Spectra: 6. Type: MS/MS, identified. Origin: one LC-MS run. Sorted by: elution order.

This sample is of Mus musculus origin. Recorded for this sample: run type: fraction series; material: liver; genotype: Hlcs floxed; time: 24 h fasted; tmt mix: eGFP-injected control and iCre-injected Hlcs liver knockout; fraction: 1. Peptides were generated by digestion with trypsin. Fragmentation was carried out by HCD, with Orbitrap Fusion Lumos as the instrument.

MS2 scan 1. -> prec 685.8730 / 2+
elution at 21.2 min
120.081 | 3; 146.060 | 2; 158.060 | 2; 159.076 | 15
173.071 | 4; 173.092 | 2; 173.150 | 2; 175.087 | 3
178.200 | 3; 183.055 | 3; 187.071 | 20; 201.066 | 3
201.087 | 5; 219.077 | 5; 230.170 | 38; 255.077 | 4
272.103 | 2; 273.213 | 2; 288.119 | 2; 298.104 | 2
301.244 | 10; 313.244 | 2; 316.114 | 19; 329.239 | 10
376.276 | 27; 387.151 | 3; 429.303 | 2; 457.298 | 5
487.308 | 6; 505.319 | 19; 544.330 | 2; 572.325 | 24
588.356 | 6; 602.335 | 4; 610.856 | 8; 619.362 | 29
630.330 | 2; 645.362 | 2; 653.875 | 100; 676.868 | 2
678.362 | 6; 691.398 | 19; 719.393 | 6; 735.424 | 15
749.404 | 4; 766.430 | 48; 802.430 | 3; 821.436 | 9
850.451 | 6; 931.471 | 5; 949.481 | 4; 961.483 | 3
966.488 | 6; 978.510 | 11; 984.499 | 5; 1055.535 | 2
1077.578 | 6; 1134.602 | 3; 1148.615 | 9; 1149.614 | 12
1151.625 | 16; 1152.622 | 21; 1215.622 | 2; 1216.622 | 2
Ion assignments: y1 376.276, y2 505.319, b1 329.239, b2 457.298, b3 572.325, b4 719.393, y2-18 487.308, y3-64 588.356, y4-64 735.424, y5-64 850.451, y6-64 978.510, b5-64 802.430, b6-64 931.471, a1 301.244, a2 429.303, a3 544.330, a4 691.398, precursor-64^2 653.875, precursor-18^2 676.868, Imm-F 120.081, tag ion 230.170
Proposed peptide: (+229.16)-VQDFM(+15.99)EK(+229.16)
Assignment confidence: 0.99
Modifications: a TMT 6/10/11-plex tag on the N-terminus, oxidation on M5 and a TMT 6/10/11-plex tag on K7; Protein's organism: Mus musculus; Precursor neutral mass: 1369.731 Da

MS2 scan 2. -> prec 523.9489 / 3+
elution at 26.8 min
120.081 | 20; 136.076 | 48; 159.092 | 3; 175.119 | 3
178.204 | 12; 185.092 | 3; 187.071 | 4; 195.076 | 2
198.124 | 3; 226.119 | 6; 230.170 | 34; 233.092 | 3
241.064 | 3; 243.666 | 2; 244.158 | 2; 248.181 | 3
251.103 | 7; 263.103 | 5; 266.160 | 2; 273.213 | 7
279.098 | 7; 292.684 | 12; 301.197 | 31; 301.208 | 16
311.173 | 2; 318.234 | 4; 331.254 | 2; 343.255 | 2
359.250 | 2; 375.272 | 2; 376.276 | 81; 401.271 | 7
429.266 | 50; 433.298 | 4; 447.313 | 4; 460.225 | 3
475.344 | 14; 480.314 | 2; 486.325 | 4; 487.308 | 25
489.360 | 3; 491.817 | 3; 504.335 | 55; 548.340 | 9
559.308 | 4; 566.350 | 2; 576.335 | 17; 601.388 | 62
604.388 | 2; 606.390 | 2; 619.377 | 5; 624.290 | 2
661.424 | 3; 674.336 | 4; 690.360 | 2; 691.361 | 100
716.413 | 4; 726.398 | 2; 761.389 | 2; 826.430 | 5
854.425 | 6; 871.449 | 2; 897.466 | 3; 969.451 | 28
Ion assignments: y1 376.276, y2 504.335, y3 601.388, y3^2 301.197, y4 716.413, b1 301.208, b2 429.266, b3 576.335, b4 691.361, b5 854.425, b6 969.451, y1-17 359.250, y2-18 486.325, y2-17 487.308, y2-17^2 244.158, y3-17^2 292.684, b3-17 559.308, b4-17 674.336, a1 273.213, a2 401.271, a3 548.340, a5 826.430, int. PQ-28 198.124, int. PQ 226.119, int. DY-28 251.103, int. FD 263.103, int. DY 279.098, Imm-F 120.081, Imm-Y 136.076, tag ion 230.170
Proposed peptide: (+229.16)-AQFDYDPQK(+229.16)
Assignment confidence: 0.99
Modifications: a TMT 6/10/11-plex tag on the N-terminus and a TMT 6/10/11-plex tag on K9; Protein's organism: Mus musculus; Precursor neutral mass: 1568.825 Da

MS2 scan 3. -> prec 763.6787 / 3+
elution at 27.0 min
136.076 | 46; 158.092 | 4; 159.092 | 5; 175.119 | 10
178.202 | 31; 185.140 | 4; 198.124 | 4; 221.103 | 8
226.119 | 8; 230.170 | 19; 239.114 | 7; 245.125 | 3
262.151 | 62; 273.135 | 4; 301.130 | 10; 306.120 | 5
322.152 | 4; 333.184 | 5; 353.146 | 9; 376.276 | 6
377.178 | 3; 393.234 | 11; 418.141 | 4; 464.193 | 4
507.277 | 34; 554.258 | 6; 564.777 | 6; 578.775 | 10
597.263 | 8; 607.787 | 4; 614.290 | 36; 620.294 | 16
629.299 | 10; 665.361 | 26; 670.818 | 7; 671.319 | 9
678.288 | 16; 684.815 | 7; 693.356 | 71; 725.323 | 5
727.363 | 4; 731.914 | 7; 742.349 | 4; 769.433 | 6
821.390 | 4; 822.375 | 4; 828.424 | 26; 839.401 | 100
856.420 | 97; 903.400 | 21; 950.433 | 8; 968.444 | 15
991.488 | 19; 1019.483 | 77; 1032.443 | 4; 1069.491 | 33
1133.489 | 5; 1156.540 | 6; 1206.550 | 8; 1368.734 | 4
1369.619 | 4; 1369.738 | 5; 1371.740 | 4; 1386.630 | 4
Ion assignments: y1 175.119, y2 262.151, y3 377.178, y6 678.288, y8 903.400, y9 1032.443, y10 1133.489, b1 393.234, b2 507.277, b3 693.356, b4 856.420, b5 1019.483, b6 1156.540, b6^2 578.775, b7^2 629.299, b8 1386.630, b9^2 742.349, y1-17 158.092, y2-17 245.125, y6-64 614.290, y9-64 968.444, y10-64 1069.491, y11-64 1206.550, b4-17 839.401, b7-18^2 620.294, b8-17 1369.619, b8-18^2 684.815, a3 665.361, a4 828.424, a5 991.488, int. PQ-28 198.124, int. HT-18 221.103, int. PQ 226.119, int. HT 239.114, int. NW-28 273.135, int. NW 301.130, int. NWY 464.193, Imm-Y 136.076, Imm-W 159.092, tag ion 230.170
Proposed peptide: (+229.16)-YNWYYHTEPQPGM(+15.99)DSR
Assignment confidence: 0.99
Modifications: a TMT 6/10/11-plex tag on the N-terminus and oxidation on M13; Protein's organism: Mus musculus; Precursor neutral mass: 2288.014 Da

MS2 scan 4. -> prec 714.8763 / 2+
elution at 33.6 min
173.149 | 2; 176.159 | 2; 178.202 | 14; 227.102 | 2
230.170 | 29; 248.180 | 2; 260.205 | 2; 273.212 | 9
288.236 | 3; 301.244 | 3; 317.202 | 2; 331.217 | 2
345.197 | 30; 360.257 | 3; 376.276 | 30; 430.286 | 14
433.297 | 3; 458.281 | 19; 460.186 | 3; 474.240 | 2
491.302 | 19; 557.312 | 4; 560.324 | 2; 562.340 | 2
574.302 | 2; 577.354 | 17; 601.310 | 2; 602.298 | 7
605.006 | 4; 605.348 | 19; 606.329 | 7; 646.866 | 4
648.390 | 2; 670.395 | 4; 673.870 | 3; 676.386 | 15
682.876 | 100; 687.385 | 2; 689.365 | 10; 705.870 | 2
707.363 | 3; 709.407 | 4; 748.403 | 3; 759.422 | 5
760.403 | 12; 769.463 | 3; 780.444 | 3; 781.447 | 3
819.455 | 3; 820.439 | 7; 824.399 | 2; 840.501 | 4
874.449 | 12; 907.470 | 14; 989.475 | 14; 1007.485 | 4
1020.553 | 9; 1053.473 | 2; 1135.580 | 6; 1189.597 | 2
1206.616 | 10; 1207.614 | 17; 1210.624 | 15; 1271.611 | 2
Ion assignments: y1 376.276, y2 491.302, y3 606.329, y5 824.399, b1 345.197, b2 458.281, b3 605.348, b4 676.386, b7 1053.473, y4-64 689.365, y5-64 760.403, y6-64 907.470, y7-64 1020.553, b5-64 759.422, b6-64 874.449, b7-64 989.475, a1 317.202, a2 430.286, a3 577.354, a4 648.390, precursor-64^2 682.876, precursor-18^2 705.870, tag ion 230.170
Proposed peptide: (+229.16)-DIFAM(+15.99)DDK(+229.16)
Assignment confidence: 0.99
Modifications: a TMT 6/10/11-plex tag on the N-terminus, oxidation on M5 and a TMT 6/10/11-plex tag on K8; Protein's organism: Mus musculus; Precursor neutral mass: 1427.738 Da

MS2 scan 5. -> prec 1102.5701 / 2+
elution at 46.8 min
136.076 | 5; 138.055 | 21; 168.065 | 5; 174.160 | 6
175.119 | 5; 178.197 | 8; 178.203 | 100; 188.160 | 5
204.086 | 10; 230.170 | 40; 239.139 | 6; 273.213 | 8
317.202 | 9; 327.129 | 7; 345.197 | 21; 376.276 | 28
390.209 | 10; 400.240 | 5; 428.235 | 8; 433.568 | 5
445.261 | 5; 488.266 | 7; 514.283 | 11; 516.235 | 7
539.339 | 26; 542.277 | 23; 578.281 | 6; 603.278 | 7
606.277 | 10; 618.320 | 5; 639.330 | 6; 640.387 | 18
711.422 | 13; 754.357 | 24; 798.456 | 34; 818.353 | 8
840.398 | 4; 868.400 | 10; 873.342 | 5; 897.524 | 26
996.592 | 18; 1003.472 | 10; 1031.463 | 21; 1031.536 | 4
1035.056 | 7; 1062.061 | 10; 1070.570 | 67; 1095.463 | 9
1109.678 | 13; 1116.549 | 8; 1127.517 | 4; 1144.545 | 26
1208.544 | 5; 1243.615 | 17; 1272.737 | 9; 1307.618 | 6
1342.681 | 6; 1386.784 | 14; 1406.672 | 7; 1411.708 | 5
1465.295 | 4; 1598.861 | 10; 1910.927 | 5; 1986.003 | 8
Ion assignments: y1 376.276, y2 539.339, y3 640.387, y4 711.422, y5 798.456, y6 897.524, y7 996.592, y8 1109.678, y9 1272.737, y10 1386.784, y12 1598.861, b1 345.197, b3 606.277, b5 818.353, b7 1095.463, b8 1208.544, b9 1307.618, b10 1406.672, b2-64 428.235, b3-64 542.277, b4-64 639.330, b5-64 754.357, b6-64 868.400, b7-64 1031.463, b8-64 1144.545, b9-64 1243.615, b10-64 1342.681, a1 317.202, a3 578.281, precursor-64^2 1070.570, int. NPD 327.129, int. PDNYL 603.278, Imm-Y 136.076, tag ion 230.170
Proposed peptide: (+229.16)-DM(+15.99)NPDNYLVVSATYK(+229.16)
Assignment confidence: 0.99
Modifications: a TMT 6/10/11-plex tag on the N-terminus, oxidation on M2 and a TMT 6/10/11-plex tag on K15; Protein's organism: Mus musculus; Precursor neutral mass: 2203.126 Da

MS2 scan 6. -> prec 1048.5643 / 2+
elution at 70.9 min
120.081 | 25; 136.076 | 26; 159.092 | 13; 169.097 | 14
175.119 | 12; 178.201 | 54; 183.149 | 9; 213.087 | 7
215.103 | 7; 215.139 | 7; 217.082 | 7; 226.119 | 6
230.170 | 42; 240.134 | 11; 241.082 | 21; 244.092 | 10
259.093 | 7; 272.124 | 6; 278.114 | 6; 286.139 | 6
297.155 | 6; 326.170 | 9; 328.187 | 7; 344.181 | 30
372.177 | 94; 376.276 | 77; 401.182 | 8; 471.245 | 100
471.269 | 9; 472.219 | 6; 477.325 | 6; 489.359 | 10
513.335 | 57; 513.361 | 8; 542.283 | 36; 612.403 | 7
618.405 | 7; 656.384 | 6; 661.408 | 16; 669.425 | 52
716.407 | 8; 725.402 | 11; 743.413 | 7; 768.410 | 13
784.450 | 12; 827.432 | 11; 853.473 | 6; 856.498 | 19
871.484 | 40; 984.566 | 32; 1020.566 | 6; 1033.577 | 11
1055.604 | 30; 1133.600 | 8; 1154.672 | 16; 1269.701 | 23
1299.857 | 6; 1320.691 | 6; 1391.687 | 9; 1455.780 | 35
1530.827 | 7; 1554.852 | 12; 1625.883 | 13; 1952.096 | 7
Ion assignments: y1 376.276, y2 513.335, y3 612.403, y4 669.425, y5 784.450, y6 871.484, y7 984.566, y8 1055.604, y9 1154.672, y10 1269.701, y11 1455.780, y12 1554.852, y13 1625.883, b2 259.093, b3 372.177, b4 471.245, b5 542.283, b7 827.432, y6-18 853.473, b2-18 241.082, a3 344.181, int. DV 215.103, int. DGV 272.124, int. DVA 286.139, int. DLV 328.187, int. VWD 401.182, int. AVWD 472.219, Imm-W 159.092, tag ion 230.170
Proposed peptide: (+42.01)-TDLVAVWDVALSDGVHK(+229.16)
Assignment confidence: 0.99
Modifications: acetylation on the N-terminus and a TMT 6/10/11-plex tag on K17; Protein's organism: Mus musculus; Precursor neutral mass: 2095.114 Da